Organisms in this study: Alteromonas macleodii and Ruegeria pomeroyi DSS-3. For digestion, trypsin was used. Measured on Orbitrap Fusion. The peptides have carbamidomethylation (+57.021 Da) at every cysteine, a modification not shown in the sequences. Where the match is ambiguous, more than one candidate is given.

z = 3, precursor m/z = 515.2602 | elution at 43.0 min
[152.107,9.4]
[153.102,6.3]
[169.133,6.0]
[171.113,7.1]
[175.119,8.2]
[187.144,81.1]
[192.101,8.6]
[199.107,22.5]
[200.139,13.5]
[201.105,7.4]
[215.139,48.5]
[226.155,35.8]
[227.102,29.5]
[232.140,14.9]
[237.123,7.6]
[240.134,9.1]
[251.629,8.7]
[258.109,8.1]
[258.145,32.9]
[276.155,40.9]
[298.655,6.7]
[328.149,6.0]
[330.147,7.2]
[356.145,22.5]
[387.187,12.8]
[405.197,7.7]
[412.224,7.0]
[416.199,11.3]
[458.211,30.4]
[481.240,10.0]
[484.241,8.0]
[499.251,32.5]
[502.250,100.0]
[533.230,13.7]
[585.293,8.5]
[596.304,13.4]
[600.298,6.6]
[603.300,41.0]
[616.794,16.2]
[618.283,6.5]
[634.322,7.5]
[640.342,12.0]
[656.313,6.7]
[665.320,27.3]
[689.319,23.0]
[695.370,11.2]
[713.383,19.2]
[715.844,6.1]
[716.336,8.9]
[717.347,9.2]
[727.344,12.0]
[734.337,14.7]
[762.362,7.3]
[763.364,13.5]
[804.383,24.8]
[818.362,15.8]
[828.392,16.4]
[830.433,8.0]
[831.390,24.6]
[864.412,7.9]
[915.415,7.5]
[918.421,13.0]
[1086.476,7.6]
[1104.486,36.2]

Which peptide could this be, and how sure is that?
* ITPKGESPMTPEEK, probability 0.99

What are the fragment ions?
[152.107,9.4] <?>
[153.102,6.3] <?>
[169.133,6.0] <?>
[171.113,7.1] <int TP-CO>
[175.119,8.2] <?>
[187.144,81.1] <a2>
[192.101,8.6] <?>
[199.107,22.5] <int TP>
[200.139,13.5] <?>
[201.105,7.4] <?>
[215.139,48.5] <b2>
[226.155,35.8] <int PK>
[227.102,29.5] <int PE>
[232.140,14.9] <?>
[237.123,7.6] <?>
[240.134,9.1] <?>
[251.629,8.7] <y4++>
[258.109,8.1] <?>
[258.145,32.9] <y2-H2O>
[276.155,40.9] <y2>
[298.655,6.7] <?>
[328.149,6.0] <int TPE>
[330.147,7.2] <int PMT>
[356.145,22.5] <int PEE>
[387.187,12.8] <y3-H2O>
[405.197,7.7] <y3>
[412.224,7.0] <?>
[416.199,11.3] <y7++>
[458.211,30.4] <?>
[481.240,10.0] <?>
[484.241,8.0] <y4-H2O>
[499.251,32.5] <int PKGES>
[502.250,100.0] <y4>
[533.230,13.7] <?>
[585.293,8.5] <y5-H2O>
[596.304,13.4] <int PKGESP>
[600.298,6.6] <?>
[603.300,41.0] <y5>
[616.794,16.2] <y11++>
[618.283,6.5] <?>
[634.322,7.5] <?>
[640.342,12.0] <?>
[656.313,6.7] <y12-H2O++>
[665.320,27.3] <y12++>
[689.319,23.0] <?>
[695.370,11.2] <b7-H2O>
[713.383,19.2] <b7>
[715.844,6.1] <y13++>
[716.336,8.9] <?>
[717.347,9.2] <?>
[727.344,12.0] <?>
[734.337,14.7] <y6>
[762.362,7.3] <?>
[763.364,13.5] <?>
[804.383,24.8] <?>
[818.362,15.8] <?>
[828.392,16.4] <?>
[830.433,8.0] <?>
[831.390,24.6] <y7>
[864.412,7.9] <?>
[915.415,7.5] <?>
[918.421,13.0] <y8>
[1086.476,7.6] <y10-H2O>
[1104.486,36.2] <y10>

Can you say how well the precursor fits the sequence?
That is an error of -0.8 ppm, since the calculated m/z is 515.2606.

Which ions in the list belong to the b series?
b2 and b7.

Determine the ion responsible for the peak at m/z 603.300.
At m/z 603.300: y5, corresponding to the last 5 residues (TPEEK), charge 1+.

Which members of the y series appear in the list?
y2, y3, y4, y5, y6, y7, y8, y10, y11, y12 and y13.